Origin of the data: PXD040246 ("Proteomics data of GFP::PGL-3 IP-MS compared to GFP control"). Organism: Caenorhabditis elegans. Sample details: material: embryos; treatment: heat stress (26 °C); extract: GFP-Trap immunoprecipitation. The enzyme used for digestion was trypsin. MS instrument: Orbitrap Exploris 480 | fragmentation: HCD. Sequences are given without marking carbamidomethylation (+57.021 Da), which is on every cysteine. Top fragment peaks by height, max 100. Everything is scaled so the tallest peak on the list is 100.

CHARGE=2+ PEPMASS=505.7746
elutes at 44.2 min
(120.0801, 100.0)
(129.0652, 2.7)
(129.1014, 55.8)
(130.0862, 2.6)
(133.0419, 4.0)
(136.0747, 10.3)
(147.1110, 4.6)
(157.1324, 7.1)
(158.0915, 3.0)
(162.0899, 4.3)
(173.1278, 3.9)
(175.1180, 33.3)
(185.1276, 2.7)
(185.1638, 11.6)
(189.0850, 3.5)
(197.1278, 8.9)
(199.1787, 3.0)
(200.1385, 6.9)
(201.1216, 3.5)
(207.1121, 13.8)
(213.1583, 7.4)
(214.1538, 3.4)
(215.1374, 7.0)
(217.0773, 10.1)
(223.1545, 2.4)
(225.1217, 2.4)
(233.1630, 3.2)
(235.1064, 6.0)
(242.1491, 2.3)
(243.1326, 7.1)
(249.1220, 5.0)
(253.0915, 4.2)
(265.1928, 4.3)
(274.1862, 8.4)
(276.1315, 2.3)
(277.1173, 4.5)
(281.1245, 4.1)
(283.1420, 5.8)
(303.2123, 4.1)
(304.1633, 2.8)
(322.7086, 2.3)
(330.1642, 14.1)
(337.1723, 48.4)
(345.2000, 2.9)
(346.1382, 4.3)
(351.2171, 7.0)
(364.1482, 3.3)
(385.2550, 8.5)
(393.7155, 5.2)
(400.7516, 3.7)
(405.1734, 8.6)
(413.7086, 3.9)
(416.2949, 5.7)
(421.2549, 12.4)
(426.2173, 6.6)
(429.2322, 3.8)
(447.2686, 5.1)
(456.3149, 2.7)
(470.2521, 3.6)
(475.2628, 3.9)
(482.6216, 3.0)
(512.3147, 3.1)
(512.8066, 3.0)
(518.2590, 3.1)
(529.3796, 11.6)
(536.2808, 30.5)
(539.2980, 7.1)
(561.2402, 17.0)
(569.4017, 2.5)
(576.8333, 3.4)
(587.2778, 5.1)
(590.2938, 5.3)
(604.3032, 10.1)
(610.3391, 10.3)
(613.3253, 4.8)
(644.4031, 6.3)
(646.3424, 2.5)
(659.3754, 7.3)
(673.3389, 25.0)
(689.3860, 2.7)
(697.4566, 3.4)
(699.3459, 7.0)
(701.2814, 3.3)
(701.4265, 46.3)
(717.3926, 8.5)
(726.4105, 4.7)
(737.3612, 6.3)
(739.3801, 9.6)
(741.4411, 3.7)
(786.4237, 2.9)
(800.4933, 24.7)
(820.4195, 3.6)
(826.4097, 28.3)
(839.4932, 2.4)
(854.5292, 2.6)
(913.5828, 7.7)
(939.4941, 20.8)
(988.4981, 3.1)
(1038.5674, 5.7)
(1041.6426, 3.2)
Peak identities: y1 +R at 175.1180, y2 +V at 274.1862, y3 +F at 421.2549, y4 +D at 536.2808, y5 +H at 673.3389, y5++ at 337.1723, y6 +I at 786.4237, y6++ at 393.7155, b2 +(pyro)-QL at 225.1217, b4 +IH at 475.2628, b5 +D at 590.2938, b6 +F at 737.3612, y1-NH3 at 158.0915, b2-H2O at 207.1121, a2 at 197.1278, a4 at 447.2686, imm(F) at 120.0801
Sequence: (pyro)-QLIHDFVR
Probability: 0.99
Modified residues: cyclisation to pyroglutamate on the N-terminus; Chemical formula: C47H71N13O12; Explained intensity: 35%; Source protein: Exocyst complex component 5 (sec-10, Q18406); Residues: 639-646; Protein's organism: Caenorhabditis elegans; Stretches of unproven order: Q1-L2